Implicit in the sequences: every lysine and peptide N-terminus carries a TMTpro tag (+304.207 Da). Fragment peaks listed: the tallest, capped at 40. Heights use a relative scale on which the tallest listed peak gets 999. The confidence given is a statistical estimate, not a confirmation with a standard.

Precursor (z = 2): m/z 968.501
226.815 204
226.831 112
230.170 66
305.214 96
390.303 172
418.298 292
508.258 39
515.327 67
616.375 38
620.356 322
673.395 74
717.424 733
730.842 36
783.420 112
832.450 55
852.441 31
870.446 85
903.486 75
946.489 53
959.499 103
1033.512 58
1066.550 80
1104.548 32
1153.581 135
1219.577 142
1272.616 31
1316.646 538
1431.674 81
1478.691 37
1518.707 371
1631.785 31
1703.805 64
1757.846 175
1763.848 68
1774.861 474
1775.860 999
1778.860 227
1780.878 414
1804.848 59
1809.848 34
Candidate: ISDYSYADTTGLGIR, 99%
Modifications: only the fixed ones | Elemental formula: C79[13C]7H135N19[15N]2O29 | Calculated monoisotopic mass: 1934.9910 Da | Share of listed intensity explained: 54% | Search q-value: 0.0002 | Source protein: Uncharacterized protein (Bd2483, Q6MKC1) | Residues: 139-153 | Observed mass: 1934.987 Da | Residues the ladder does not order: L12-R15
Peak assignments:
m/z 305.214: tag ion
m/z 390.303: a1
m/z 418.298: b1
m/z 515.327: y5
m/z 616.375: y6
m/z 620.356: b3
m/z 717.424: y7
m/z 783.420: b4
m/z 832.450: y8
m/z 852.441: b5-H2O
m/z 870.446: b5
m/z 903.486: y9
m/z 959.499: prec-H2O^2+
m/z 1033.512: b6
m/z 1066.550: y10
m/z 1104.548: b7
m/z 1153.581: y11
m/z 1219.577: b8
m/z 1316.646: y12
m/z 1431.674: y13
m/z 1478.691: b11
m/z 1518.707: y14

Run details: Taxonomy: Bdellovibrio bacteriovorus HD100. Sample details: strain: HD100 and K-12 MG1655; material: cell pellet; genotype: wild type; medium: Ca/HEPES buffer. The sample was digested using trypsin. Instrument for these spectra: Orbitrap Fusion Lumos.